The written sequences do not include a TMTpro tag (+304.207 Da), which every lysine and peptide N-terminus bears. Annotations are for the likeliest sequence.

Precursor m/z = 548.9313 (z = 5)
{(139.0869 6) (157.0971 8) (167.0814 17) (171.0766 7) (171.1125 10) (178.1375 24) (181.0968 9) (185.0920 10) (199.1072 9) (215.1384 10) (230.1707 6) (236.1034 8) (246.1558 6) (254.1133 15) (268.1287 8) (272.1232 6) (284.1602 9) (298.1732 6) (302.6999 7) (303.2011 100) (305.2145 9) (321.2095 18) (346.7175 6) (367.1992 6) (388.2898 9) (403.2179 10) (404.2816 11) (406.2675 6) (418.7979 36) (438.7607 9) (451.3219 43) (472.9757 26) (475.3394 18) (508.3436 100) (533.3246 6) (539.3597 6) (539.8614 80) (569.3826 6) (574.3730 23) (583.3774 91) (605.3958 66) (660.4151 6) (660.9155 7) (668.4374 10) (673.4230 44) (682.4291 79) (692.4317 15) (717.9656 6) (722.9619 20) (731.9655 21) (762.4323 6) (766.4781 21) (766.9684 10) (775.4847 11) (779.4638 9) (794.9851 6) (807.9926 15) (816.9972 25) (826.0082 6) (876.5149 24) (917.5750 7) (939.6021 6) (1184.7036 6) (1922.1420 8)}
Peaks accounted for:
m/z 451.3219: y(1) +K
m/z 508.3436: y(2) +G
m/z 605.3958: y(3) +P
m/z 303.2011: y(3)^2
m/z 692.4317: y(4) +S
m/z 346.7175: y(4)^2
m/z 779.4638: y(5) +S
m/z 876.5149: y(6) +P
m/z 438.7607: y(6)^2
m/z 404.2816: b(1) +V
m/z 418.7979: b(2)^2 +K
m/z 475.3394: b(3)^2 +L
m/z 539.8614: b(4)^2 +E
m/z 583.3774: b(5)^2 +S
m/z 682.4291: b(7)^2 +PT
m/z 731.9655: b(8)^2 +V
m/z 775.4847: b(9)^2 +S
m/z 826.0082: b(10)^2 +T
m/z 762.4323: y(5)-NH3
m/z 574.3730: b(5)-H2O^2
m/z 673.4230: b(7)-H2O^2
m/z 722.9619: b(8)-H2O^2
m/z 766.4781: b(9)-H2O^2
m/z 766.9684: b(9)-NH3^2
m/z 816.9972: b(10)-H2O^2
m/z 157.0971: int(SP-CO)
m/z 167.0814: int(SP-H2O)
m/z 171.1125: int(PT-CO)
m/z 181.0968: int(PT-H2O)
m/z 185.0920: int(SP)
m/z 199.1072: int(PT)
m/z 215.1384: int(TL)
m/z 254.1133: int(PSS-H2O)
m/z 272.1232: int(PSS)
m/z 403.2179: int(STLT)
m/z 305.2145: tag ion
Possible identities: {"VKLESPTVSTLTPSSPGK": "99%"}
Elemental formula: C104[13C]21H213N23[15N]6O37 | Precursor error: -0.1 ppm | Matched intensity: 80% | Protein: Pyrroline-5-carboxylate reductase 2 (PYCR2, Q96C36) | Protein's organism: Homo sapiens | Precursor neutral mass: 2739.620 Da

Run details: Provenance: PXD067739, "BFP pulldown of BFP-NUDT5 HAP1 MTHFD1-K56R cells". organism=Homo sapiens. Recorded for this sample: strain: HAP1; material: cells; genotype: MTHFD1 K56R; extract: BFP pulldown. The protein sample was treated with trypsin for digestion. MS instrument: Orbitrap Fusion Lumos | fragmentation: HCD.